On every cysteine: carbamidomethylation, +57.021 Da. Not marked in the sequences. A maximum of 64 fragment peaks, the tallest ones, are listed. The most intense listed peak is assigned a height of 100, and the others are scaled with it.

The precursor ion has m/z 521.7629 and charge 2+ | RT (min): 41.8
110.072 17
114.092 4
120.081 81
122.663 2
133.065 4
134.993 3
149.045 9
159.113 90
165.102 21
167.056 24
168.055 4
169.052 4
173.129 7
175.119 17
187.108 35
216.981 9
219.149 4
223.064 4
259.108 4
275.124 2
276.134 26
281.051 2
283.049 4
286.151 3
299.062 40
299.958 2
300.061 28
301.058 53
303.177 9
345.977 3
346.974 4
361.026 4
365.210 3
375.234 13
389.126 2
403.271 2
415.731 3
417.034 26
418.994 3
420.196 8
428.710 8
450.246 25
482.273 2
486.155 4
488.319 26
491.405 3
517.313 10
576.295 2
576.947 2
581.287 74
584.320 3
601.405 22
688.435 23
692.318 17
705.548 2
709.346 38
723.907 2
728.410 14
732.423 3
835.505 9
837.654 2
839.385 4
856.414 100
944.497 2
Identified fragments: y1 = 175.119; y2 = 303.177; y3 = 450.246; y4 = 581.287; y5 = 709.346; y6 = 856.414; y6^2 = 428.710; b2 = 187.108; y2-NH3 = 286.151; y5-NH3 = 692.318; y6-NH3 = 839.385; y6-NH3^2 = 420.196; a2 = 159.113; FQ internal = 276.134; imm. F = 120.081
ID: SVFQMFQR
Estimated probability: 0.99
Competing matches: nothing close
Precursor mass error: +4.5 ppm; Bond coverage: 6 of 7; Source protein: E3 ubiquitin-protein ligase RNF168 (RNF168, Q8IYW5); Protein's organism: Homo sapiens; Precursor neutral mass: 1041.511 Da

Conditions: Sample from Homo sapiens. Sample details: strain: U2OS; material: cells; method: Q Exactive HF; fraction: F6. Proteolytic enzyme: trypsin. The fragments were produced by HCD.